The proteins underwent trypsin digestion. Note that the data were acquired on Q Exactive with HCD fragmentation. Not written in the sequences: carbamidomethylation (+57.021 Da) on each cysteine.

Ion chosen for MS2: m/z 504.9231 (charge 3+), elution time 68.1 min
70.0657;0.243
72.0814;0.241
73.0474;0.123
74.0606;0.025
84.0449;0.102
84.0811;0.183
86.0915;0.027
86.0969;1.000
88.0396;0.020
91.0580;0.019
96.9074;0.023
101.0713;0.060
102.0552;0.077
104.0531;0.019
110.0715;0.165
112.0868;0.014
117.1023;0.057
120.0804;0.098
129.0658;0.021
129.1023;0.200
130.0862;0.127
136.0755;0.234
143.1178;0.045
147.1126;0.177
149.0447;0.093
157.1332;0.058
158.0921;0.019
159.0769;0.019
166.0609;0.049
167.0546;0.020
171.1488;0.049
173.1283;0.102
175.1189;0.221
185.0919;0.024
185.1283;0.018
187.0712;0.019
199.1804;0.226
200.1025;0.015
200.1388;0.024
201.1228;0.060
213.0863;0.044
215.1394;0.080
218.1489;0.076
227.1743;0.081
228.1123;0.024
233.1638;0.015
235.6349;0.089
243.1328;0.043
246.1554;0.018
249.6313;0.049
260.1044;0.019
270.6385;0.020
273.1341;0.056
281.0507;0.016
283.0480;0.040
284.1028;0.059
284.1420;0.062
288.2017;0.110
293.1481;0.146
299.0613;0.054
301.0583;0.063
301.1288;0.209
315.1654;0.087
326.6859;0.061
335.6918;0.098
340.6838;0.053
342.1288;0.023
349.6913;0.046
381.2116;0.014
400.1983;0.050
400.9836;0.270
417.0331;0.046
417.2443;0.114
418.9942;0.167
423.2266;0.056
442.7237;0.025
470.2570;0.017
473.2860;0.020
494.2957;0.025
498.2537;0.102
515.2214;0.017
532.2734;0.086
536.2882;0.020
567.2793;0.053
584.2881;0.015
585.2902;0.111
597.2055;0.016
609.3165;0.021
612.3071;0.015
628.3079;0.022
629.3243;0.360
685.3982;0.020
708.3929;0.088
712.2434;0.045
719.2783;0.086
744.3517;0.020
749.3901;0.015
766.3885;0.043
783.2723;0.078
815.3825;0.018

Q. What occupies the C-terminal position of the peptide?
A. It is arginine (R).

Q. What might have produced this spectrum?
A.
1) FRGHSLADPDELR (confidence 99%)

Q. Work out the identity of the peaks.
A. 86.10 -> immonium L/I, 629.32 -> y5, 70.07 -> immonium P, 175.12 -> y1, 110.07 -> immonium H, 293.15 -> b5²⁺, 417.24 -> y3, 585.29 -> b5, 288.20 -> y2, 498.25 -> b4, 84.04 -> immonium E-H2O, 120.08 -> immonium F, 315.17 -> y5²⁺, 532.27 -> y4, 102.06 -> immonium E, 284.14 -> b5-H2O²⁺, 567.28 -> b5-H2O, 340.68 -> b6-H2O²⁺, 249.63 -> b4²⁺, 349.69 -> b6²⁺, 442.72 -> b8²⁺, 342.13 -> int PDE, 88.04 -> immonium D, 744.35 -> y6, 158.09 -> y1-NH3, 815.38 -> y7, 612.31 -> y5-NH3, 112.09 -> immonium R-NH3

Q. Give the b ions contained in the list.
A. b4, b5, b6 and b8.

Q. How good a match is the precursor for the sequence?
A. The m/z calculates to 504.9233, so the error is -0.4 ppm.

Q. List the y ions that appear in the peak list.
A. y1, y2, y3, y4, y5, y6 and y7.

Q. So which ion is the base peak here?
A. The ion immonium L/I accounts for m/z 86.0969: the immonium ion of leucine or isoleucine.